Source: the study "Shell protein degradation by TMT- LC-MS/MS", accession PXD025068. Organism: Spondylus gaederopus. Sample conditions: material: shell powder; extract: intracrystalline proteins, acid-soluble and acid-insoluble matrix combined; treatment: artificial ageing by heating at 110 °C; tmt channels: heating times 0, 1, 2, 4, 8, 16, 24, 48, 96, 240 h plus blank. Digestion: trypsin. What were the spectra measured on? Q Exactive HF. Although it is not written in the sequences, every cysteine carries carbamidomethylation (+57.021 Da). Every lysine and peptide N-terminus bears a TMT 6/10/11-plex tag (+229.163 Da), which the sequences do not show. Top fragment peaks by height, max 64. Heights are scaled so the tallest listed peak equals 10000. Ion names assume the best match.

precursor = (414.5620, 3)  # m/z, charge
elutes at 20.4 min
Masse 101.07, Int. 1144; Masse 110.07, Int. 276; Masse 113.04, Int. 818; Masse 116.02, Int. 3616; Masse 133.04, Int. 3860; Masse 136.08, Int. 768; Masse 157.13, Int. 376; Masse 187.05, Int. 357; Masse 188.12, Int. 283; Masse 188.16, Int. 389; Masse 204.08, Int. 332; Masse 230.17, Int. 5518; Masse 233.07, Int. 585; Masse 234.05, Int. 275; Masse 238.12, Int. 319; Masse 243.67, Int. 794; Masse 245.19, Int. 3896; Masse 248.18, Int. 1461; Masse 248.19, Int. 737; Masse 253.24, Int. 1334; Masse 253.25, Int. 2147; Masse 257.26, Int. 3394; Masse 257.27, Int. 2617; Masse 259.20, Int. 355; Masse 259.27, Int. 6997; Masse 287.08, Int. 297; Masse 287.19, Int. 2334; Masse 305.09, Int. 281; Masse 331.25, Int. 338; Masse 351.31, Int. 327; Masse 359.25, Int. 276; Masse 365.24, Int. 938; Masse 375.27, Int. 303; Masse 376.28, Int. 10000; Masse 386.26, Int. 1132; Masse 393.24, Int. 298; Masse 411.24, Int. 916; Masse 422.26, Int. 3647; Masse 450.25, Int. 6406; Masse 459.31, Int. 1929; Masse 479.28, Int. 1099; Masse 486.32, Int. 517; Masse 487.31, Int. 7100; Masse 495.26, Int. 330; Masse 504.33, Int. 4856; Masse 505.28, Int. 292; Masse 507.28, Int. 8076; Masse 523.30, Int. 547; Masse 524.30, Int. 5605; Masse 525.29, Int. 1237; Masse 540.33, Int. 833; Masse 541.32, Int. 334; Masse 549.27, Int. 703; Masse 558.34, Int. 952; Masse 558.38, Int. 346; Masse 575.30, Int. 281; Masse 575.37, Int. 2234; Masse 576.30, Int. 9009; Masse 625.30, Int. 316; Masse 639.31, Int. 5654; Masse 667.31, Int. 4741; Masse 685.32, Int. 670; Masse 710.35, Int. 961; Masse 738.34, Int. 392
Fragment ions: y1 at 376.28; y2 at 504.33; y3 at 575.37; b1 at 287.19; b2 at 450.25; b3 at 507.28; b4 at 667.31; b5 at 738.34; y1-NH3 at 359.25; y2-H2O at 486.32; y2-NH3 at 487.31; y3-NH3 at 558.34; a1 at 259.20; a2 at 422.26; a3 at 479.28; a4 at 639.31; a5 at 710.35; immonium Q at 101.07; immonium C(cam) at 133.04; immonium Y at 136.08; cleaved tag at 230.17
Best candidate: GYGCAQK
Probability correct: 0.99
Calculated monoisotopic mass: 1240.6640 Da
Precursor error: +0.1 ppm
Matched intensity: 55%
Backbone bonds with an ion: 6 of 6
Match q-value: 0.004
Neutral mass: 1240.664 Da
Termini: one end was not made by the enzyme
Residues whose order the peaks leave open: none